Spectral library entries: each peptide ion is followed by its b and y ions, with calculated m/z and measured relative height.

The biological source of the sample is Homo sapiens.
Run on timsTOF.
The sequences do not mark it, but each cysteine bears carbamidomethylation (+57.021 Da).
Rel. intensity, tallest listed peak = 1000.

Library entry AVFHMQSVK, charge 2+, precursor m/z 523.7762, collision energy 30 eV
<peaks>
- 876.440(913) y7+
- 801.371(550) b7+
- 729.371(763) y6+
- 714.339(638) b6+
- 592.312(1000) y5+
- 461.272(650) y4+
- 455.240(812) b4+
</peaks>

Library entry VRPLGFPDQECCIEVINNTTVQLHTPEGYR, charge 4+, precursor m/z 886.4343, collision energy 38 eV
<peaks>
- 1461.715(260) b25++
- 1299.615(225) b11+
- 1202.573(283) y20++
- 1199.617(277) y10+
- 1139.584(532) b10+
- 1122.557(543) y19++
- 1100.548(405) y9+
- 1042.542(422) y18++
- 1014.487(630) b17++
- 1010.542(52) b9+
- 986.000(491) y17++
- 972.490(237) y8+
- 957.466(428) b16++
- 921.479(353) y16++
- 900.924(416) b15++
- 882.483(52) b8+
- 871.945(625) y15++
- 859.406(289) y7+
- 851.390(428) b14++
- 815.403(405) y14++
- 786.869(156) b13++
- 767.456(324) b7+
- 758.381(439) y13++
- 730.326(405) b12++
- 722.347(335) y6+
- 701.360(347) y12++
- 670.404(595) b6+
- 650.311(330) b11++
- 621.299(341) y5+
- 570.296(439) b10++
- 523.335(353) b5+
- 505.775(1000) b9++
- 430.206(237) y7++
- 395.204(341) y3+
- 384.232(370) b7++
</peaks>

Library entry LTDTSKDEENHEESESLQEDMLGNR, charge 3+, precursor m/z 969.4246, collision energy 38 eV
<peaks>
- 1238.530(222) y21++
- 1101.469(417) b19++
- 972.919(505) b17++
- 962.436(124) y8+
- 872.861(1000) b15++
- 834.377(505) y7+
- 705.335(309) y6+
- 431.214(129) b4+
</peaks>

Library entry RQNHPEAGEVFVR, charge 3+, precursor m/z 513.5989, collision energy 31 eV
<peaks>
- 1019.465(178) b9+
- 1003.521(106) y9+
- 906.468(259) y8+
- 777.425(919) y7+
- 762.364(229) b6+
- 706.388(508) y6+
- 649.367(225) y5+
- 559.771(318) b10++
- 536.269(1000) b4+
- 520.324(441) y4+
- 510.236(373) b9++
- 502.264(559) y9++
- 445.715(326) b8++
- 421.256(271) y3+
- 399.210(742) b3+
- 381.686(398) b6++
- 274.187(356) y2+
</peaks>

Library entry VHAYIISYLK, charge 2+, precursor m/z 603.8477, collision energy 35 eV
<peaks>
- 1107.620(219) y9+
- 970.561(591) y8+
- 899.524(292) y7+
- 784.435(460) b7+
- 736.460(1000) y6+
- 623.376(511) y5+
- 584.319(263) b5+
- 510.292(767) y4+
- 471.235(547) b4+
- 423.260(518) y3+
- 308.172(445) b3+
- 260.197(569) y2+
</peaks>

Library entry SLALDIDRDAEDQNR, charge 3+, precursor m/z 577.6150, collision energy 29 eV
<peaks>
- 847.354(114) y7+
- 765.861(1000) y13++
- 732.327(180) y6+
- 730.342(260) y12++
- 673.800(320) y11++
- 616.287(291) y10++
- 532.247(138) y4+
- 417.220(42) y3+
</peaks>

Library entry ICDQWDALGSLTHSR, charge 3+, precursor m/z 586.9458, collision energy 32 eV
<peaks>
- 1370.681(51) y12+
- 1242.623(33) y11+
- 1146.488(39) b10+
- 1056.543(70) y10+
- 1002.435(51) b8+
- 941.516(111) y9+
- 889.351(70) b7+
- 870.479(180) y8+
- 823.373(145) y14++
- 818.314(63) b6+
- 757.395(1000) y7+
- 743.358(68) y13++
- 703.287(43) b5+
- 700.374(200) y6+
- 685.844(60) y12++
- 621.815(54) y11++
- 613.342(131) y5+
- 528.775(55) y10++
- 517.208(47) b4+
- 500.258(248) y4+
- 471.262(62) y9++
- 435.743(105) y8++
- 399.210(131) y3+
- 389.149(99) b3+
- 379.201(100) y7++
- 350.690(70) y6++
- 274.122(38) b2+
- 262.151(52) y2+
</peaks>

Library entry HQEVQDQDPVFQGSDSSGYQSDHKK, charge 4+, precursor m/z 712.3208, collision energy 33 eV
<peaks>
- 1176.528(179) b10+
- 991.448(723) y18++
- 980.407(312) b8+
- 962.469(384) y8+
- 933.935(714) y17++
- 885.408(491) y16++
- 865.380(241) b7+
- 835.874(786) y15++
- 698.310(589) y13++
- 669.800(821) y12++
- 626.284(491) y11++
- 622.294(1000) b5+
- 539.233(812) b9++
- 494.236(661) b4+
- 395.167(500) b3+
</peaks>

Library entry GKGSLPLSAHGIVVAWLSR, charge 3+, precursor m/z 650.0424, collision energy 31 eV
<peaks>
- 1000.594(265) y9+
- 943.572(471) y8+
- 882.002(941) y17++
- 830.488(569) y7+
- 811.467(912) b9+
- 809.975(971) y15++
- 787.446(314) b16++
- 753.433(1000) y14++
- 731.420(657) y6+
- 658.888(510) b14++
- 648.365(951) y12++
- 632.352(618) y5+
- 609.354(824) b13++
- 561.314(627) y4+
- 559.819(579) b12++
- 503.277(471) b11++
- 443.261(353) b5+
</peaks>

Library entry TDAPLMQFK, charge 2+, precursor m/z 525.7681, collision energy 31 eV
<peaks>
- 949.481(238) y8+
- 834.454(738) y7+
- 763.417(443) y6+
- 757.355(467) b7+
- 666.364(229) y5+
- 553.280(647) y4+
- 422.240(353) y3+
- 294.181(524) y2+
- 288.119(484) b3+
- 217.082(1000) b2+
</peaks>

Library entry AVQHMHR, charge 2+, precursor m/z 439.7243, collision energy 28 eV
<peaks>
- 708.336(748) y5+
- 704.330(174) b6+
- 580.277(870) y4+
- 443.218(1000) y3+
- 312.178(374) y2+
</peaks>

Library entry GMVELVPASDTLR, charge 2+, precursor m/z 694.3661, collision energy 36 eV
<peaks>
- 1100.595(412) y10+
- 971.552(243) y9+
- 858.468(397) y8+
- 759.400(368) y7+
- 629.333(1000) b6+
- 591.310(309) y5+
- 504.278(221) y4+
</peaks>

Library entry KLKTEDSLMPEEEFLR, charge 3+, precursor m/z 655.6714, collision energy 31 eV
<peaks>
- 1046.555(86) b9+
- 919.452(446) y7+
- 915.515(367) b8+
- 822.399(230) y6+
- 693.357(511) y5+
- 564.314(475) y4+
- 525.750(792) y8++
- 523.781(1000) b9++
- 460.230(942) y7++
</peaks>

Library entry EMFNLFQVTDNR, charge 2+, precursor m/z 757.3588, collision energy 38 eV
<peaks>
- 1253.627(180) y10+
- 1225.556(158) b10+
- 1106.559(530) y9+
- 992.516(372) y8+
- 879.432(787) y7+
- 782.354(333) b6+
- 732.363(426) y6+
- 635.286(290) b5+
- 604.305(1000) y5+
- 522.202(153) b4+
- 505.237(688) y4+
- 408.159(361) b3+
- 404.189(131) y3+
- 289.162(415) y2+
- 261.090(524) b2+
</peaks>